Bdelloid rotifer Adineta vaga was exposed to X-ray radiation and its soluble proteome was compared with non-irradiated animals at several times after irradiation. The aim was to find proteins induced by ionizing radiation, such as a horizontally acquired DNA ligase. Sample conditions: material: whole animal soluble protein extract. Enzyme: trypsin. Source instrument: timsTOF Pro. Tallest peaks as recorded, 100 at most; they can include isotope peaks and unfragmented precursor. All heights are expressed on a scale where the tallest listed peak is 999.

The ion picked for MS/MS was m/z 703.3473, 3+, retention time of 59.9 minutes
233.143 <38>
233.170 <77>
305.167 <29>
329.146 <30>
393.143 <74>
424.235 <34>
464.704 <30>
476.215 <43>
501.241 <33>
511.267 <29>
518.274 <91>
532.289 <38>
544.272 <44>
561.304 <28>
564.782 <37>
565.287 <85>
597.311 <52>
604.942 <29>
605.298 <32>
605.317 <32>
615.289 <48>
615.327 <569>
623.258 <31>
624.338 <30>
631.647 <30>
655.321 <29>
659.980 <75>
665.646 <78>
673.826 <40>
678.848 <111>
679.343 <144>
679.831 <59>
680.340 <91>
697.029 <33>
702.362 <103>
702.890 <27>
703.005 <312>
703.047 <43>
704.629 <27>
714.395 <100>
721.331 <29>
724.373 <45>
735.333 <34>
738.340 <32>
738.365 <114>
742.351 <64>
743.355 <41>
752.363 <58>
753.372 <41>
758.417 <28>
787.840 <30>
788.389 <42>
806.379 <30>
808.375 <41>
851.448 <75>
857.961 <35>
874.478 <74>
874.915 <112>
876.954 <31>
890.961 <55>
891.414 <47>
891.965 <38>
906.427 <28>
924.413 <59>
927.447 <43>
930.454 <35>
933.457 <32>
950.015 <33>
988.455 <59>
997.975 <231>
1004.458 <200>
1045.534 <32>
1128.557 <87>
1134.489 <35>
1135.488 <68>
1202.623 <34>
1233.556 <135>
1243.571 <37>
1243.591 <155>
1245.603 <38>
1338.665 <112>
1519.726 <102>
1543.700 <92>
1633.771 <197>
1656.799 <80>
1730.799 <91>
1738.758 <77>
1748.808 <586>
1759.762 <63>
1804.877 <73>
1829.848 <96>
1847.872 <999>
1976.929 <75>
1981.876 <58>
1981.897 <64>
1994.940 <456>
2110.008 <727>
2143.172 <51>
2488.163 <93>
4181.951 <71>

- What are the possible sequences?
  {"IFVDNYLDGGYHVPYAHK": "very strong, 99%"}

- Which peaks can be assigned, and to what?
  329.146 -> int(VDN), 393.143 -> int(DNY), 476.215 -> int(FVDN), 501.241 -> y4-NH3, 518.274 -> y4, 564.782 -> y10++, 615.327 -> y5, 678.848 -> y12++, 714.395 -> y6, 735.333 -> b6-NH3, 752.363 -> b6, 753.372 -> b6 isotope, 851.448 -> y7, 874.915 -> y15++, 997.975 -> y17++, 1128.557 -> y10, 1243.591 -> y11, 1338.665 -> y12-H2O, 1519.726 -> y13, 1633.771 -> y14, 1730.799 -> y15-H2O, 1748.808 -> y15, 1829.848 -> y16-H2O, 1847.872 -> y16, 1976.929 -> y17-H2O, 1994.940 -> y17
Looks chimeric with: KMLEAMTMAVHEGNIFC[Carbamidomethyl]K, charge 3, m/z 704.00; its peaks: 738.365 -> y6, 1004.458 -> y8, 1543.700 -> b14, 1656.799 -> b15, 1981.897 -> y17